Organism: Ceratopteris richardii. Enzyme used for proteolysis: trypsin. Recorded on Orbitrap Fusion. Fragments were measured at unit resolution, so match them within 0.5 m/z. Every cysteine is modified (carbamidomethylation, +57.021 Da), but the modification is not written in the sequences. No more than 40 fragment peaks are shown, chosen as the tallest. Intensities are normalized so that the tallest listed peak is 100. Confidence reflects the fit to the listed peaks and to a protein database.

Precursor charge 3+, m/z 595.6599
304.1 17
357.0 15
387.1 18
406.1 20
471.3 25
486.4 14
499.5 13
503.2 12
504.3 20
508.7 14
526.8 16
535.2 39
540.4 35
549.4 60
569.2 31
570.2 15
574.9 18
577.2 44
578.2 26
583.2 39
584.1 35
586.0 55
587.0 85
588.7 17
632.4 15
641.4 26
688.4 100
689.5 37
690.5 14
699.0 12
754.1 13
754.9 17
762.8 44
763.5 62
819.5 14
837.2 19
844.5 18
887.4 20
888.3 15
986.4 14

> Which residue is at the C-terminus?
Arginine [R].

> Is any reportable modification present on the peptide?
No.

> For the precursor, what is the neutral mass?
1783.958 Da; that is (m/z − 1.00728) times 3.

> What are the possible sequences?
FLKDEHGNGVTTVVLR [confident, 99%]

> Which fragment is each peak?
387.1 (y3), 486.4 (y4), 688.4 (y6), 844.5 (y8), 508.7 (y10++), 577.2 (y11++), 699.0 (y13++), 762.8 (y14++), 819.5 (y15++), 504.3 (b4), 471.3 (b8++), 549.4 (b10++), 632.4 (y12-H2O++), 540.4 (b10-H2O++), 641.4 (y12++ or b12-H2O++), 689.5 (y6 isotope)

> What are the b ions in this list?
b4, b8 and b10.